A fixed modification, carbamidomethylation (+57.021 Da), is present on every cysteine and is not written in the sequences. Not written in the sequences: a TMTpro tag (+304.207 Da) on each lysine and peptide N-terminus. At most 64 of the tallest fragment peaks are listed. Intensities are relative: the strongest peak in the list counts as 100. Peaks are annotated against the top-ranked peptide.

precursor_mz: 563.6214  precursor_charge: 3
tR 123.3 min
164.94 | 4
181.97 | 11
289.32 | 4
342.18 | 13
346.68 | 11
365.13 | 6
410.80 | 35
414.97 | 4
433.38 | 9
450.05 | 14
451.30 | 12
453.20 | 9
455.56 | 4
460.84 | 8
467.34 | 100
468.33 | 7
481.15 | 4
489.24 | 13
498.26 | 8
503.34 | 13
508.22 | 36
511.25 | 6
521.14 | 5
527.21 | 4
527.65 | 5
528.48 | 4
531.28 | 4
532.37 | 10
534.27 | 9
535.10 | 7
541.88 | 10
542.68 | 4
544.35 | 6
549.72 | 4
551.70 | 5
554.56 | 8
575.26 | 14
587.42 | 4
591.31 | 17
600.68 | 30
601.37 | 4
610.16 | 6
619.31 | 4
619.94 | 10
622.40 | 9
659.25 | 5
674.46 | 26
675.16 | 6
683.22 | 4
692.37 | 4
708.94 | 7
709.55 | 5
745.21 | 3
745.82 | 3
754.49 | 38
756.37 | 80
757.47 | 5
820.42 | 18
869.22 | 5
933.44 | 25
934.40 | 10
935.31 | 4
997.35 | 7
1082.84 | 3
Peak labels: 181.97 (y1 +Y), 342.18 (y2 +C), 489.24 (y3 +F), 659.25 (y5 +GL), 756.37 (y6 +P), 433.38 (b1 +Q), 532.37 (b2 +V), 692.37 (b3 +C), 346.68 (b3++), 820.42 (b4 +Q), 410.80 (b4++), 933.44 (b5 +L), 467.34 (b5++), 544.35 (b7++ +PG), 600.68 (b8++ +L), 754.49 (b10++ +FC), 674.46 (b9++ or b3-H2O), 757.47 (y6 isotope), 934.40 (b5 isotope)
Call: QVCQLPGLFCY, 99%
Molecular formula: C70[13C]7H118N16[15N]2O20S2
Matched intensity: 58%
Bonds covered: 10 of 10
Taxon: Mus musculus
Precursor neutral mass: 1687.842 Da
Termini: one end was not made by the enzyme

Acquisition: The biological source of the sample is Mus musculus. Recorded for this sample: material: retina; mixed conditions: nine mouse strains at 4, 12 and 18 months, both sexes, plus pooled carrier channel. Digested with trypsin. Tandem mass spectra were obtained on Orbitrap Eclipse by means of CID fragmentation. The fragment scans are low resolution (about ±0.5 m/z).